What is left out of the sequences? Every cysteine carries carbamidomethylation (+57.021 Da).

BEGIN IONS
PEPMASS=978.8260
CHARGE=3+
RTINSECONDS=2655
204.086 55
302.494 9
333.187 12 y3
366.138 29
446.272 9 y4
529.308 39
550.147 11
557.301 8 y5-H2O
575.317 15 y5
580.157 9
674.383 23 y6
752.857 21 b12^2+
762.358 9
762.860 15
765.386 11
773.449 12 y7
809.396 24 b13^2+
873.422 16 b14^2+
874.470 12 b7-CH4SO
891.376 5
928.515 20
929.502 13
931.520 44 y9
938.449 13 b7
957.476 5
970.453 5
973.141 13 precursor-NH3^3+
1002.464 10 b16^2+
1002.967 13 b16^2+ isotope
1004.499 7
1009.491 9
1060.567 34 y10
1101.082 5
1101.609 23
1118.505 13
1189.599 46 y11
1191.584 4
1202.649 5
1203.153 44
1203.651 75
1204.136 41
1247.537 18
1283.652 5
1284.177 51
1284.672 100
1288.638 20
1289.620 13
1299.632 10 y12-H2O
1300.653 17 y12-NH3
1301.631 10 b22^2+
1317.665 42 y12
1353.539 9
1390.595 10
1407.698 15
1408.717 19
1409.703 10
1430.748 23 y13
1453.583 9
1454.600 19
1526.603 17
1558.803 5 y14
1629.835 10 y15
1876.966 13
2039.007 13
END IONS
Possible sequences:
  KEYEM[Oxidation]KLHTEAQIQEEGTVVELTGR: almost certain, 99%
Modified residues: oxidation on M5; Calculated mass: 2933.4441 Da; Precursor mass error: +4.1 ppm; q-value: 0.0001; Protein match: Alpha-2-macroglobulin (A2M, P01023); Position in protein: 314-338; Protein's organism: Homo sapiens; Order not fixed by the main ion series: K1-L7, H8-E10, G17-T18, T23-R25

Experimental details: Species: Homo sapiens. Recorded for this sample: material: depleted plasma; treatment: adalimumab; clinical group: axial spondyloarthritis, non-responder. The digesting enzyme was trypsin. What were the spectra measured on? Q Exactive HF.